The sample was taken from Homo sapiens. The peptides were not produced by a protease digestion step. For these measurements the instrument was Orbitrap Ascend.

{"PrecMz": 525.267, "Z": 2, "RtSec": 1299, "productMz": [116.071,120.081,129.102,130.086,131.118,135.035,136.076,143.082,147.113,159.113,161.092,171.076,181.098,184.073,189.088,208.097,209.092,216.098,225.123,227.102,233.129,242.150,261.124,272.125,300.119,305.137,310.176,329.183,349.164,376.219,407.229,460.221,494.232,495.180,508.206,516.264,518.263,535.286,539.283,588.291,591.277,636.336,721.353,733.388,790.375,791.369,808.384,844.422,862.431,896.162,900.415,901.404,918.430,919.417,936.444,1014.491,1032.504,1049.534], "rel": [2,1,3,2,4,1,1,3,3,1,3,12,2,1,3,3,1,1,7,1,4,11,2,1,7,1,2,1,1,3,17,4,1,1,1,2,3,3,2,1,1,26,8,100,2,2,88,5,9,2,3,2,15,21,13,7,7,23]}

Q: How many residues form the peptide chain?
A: Number of residues: 9.

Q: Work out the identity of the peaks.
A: 129.102 y1-H2O, 130.086 y1-NH3, 136.076 immonium Y, 147.113 y1, 216.098 int. QS, 225.123 b2-NH3, 233.129 int. PY-CO, 242.150 b2, 261.124 int. PY, 310.176 y2, 329.183 b3, 407.229 y3, 516.264 p-H2O^2, 518.263 y4-NH3, 535.286 y4, 721.353 y6, 790.375 y7-H2O, 808.384 y7, 918.430 y8-H2O, 919.417 y8-NH3, 936.444 y8, 1049.534 p

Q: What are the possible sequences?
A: IQSGEQPYK
Match confidence: 99%